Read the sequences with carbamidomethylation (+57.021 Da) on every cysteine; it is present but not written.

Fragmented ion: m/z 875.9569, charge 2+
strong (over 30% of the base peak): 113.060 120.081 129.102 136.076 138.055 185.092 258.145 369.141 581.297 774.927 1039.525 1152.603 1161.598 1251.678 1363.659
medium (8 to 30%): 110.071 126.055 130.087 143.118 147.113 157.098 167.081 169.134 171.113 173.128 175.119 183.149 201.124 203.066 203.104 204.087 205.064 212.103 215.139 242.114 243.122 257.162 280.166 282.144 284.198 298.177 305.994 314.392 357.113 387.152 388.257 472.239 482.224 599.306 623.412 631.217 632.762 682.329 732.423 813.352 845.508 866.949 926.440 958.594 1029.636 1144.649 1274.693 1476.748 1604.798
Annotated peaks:
y1-H2O 129.102
y1-NH3 130.087
y1 147.113
int(PS-CO) 157.098
int(PS-H2O) 167.081
int(SI-CO) 173.128
int(PS) 185.092
int(SI) 201.124
b2 203.066
y2-H2O 257.162
y2-NH3 258.145
int(PSI-H2O) 280.166
int(PSI) 298.177
b4-H2O 369.141
b4 387.152
y3 388.257
b5-H2O 482.224
b6-H2O 581.297
b6 599.306
int(PSIVLL) 623.412
y13++ 774.927
y6 813.352
precursor-H2O++ 866.949
y7 926.440
y8 1039.525
y9 1152.603
y10 1251.678
b12 1363.659
b13 1476.748
b14 1604.798
What it could be: {"SDPSIVLLLQCDIQK + a sodium ion in place of a proton (+21.982 Da) (site open)": "probable, 90%"}
From protein: Visinin-like protein 1 (VSNL1, P62763)
Location: 177-191

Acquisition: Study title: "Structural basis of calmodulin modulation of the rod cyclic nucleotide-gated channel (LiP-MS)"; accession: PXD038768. The sample was prepared from Bos taurus. Limited proteolysis coupled to mass spectrometry (LiP-MS) was used to map structural changes in the rod cyclic nucleotide-gated channel when it binds calmodulin, directly in native bovine rod outer segment membranes. Membrane suspensions were incubated with increasing amounts of calmodulin (0-3 ug) and briefly digested with proteinase K (LiP), or mock-treated with water as trypsin-only controls, in quadruplicates. Sample details: material: rod outer segment membranes. Protein digestion was performed with trypsin. Spectra were recorded on Orbitrap Exploris 480 using HCD fragmentation.